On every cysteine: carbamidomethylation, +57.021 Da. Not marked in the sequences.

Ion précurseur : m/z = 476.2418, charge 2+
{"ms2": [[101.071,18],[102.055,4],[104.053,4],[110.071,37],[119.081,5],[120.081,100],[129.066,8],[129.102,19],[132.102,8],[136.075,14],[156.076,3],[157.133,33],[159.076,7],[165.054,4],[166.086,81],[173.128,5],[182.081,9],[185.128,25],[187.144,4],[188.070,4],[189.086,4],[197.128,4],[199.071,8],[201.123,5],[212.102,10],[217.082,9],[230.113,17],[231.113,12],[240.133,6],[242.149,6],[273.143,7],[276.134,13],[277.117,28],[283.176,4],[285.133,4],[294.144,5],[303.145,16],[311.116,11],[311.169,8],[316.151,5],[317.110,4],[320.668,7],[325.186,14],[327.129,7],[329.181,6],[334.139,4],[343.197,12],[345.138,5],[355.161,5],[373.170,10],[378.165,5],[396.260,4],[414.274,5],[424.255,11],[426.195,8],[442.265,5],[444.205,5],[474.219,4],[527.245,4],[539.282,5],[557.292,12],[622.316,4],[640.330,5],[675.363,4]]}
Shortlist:
1. LAGTVDTQF, firm
Error: -2.0 ppm
Cleavages seen: 7 of 8
Protein: Pyruvate carboxylase, mitochondrial (PC, P11498)
Location: 472-480
Neutral mass: 950.469 Da
Order taken from the database: L1-A2
Peaks accounted for:
imm Q	101.07
imm F	120.08
int AG	129.07
a2	157.13
int GT	159.08
y1	166.09
int TV-CO	173.13
b2	185.13
int DT-CO	189.09
int DT-H2O	199.07
int TV	201.12
int TQ-H2O	212.10
int DT	217.08
int TQ	230.11
b3	242.15
y2-H2O	276.13
y2-NH3	277.12
y2	294.14
int TVD	316.15
b4-H2O	325.19
int DTQ-H2O	327.13
int AGTV	329.18
b4	343.20
int DTQ	345.14
int GTVD	373.17
y3-NH3	378.17
b5-H2O	424.26
b5	442.27
int VDTQ	444.21
b6-H2O	539.28
b6	557.29
b7-H2O	640.33

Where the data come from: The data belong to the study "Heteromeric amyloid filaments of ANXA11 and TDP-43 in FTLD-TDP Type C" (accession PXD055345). Biological source: Homo sapiens. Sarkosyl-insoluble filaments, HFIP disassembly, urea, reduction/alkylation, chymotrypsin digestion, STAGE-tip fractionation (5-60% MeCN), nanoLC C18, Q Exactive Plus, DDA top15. Conditions of this sample: material: prefrontal cortex, sarkosyl-insoluble filament extract; clinical group: FTLD-TDP type C; extract: sarkosyl-insoluble, chymotrypsin digest; fraction: 1. Proteins were subjected to digestion with chymotrypsin. Acquisition: HCD on Q Exactive Plus.